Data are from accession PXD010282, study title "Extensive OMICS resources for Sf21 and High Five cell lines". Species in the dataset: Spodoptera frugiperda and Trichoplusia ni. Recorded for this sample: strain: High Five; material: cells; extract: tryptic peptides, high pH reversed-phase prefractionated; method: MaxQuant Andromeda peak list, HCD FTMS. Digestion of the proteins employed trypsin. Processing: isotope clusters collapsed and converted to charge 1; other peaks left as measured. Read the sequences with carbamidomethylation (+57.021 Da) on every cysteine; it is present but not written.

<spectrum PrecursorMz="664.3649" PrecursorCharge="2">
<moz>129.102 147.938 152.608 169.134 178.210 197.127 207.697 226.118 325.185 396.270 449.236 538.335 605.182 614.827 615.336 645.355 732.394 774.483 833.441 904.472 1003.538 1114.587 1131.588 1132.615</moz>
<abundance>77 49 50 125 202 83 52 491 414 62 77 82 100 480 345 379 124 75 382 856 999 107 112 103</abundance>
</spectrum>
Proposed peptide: VPQVATSPVTSNK (confidence 99%)
Modifications: none
Mass error: +0.7 ppm
Share of listed intensity explained: 81%
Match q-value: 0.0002
Ion assignments:
| m/z | ion |
|---|---|
| 129.102 | y1-H2O |
| 169.134 | a2 |
| 197.127 | b2 |
| 226.118 | int PQ |
| 325.185 | b3 |
| 449.236 | y4 |
| 614.827 | y12²⁺ |
| 645.355 | y6 |
| 732.394 | y7 |
| 833.441 | y8 |
| 904.472 | y9 |
| 1003.538 | y10 |
| 1114.587 | y11-NH3 |
| 1131.588 | y11 |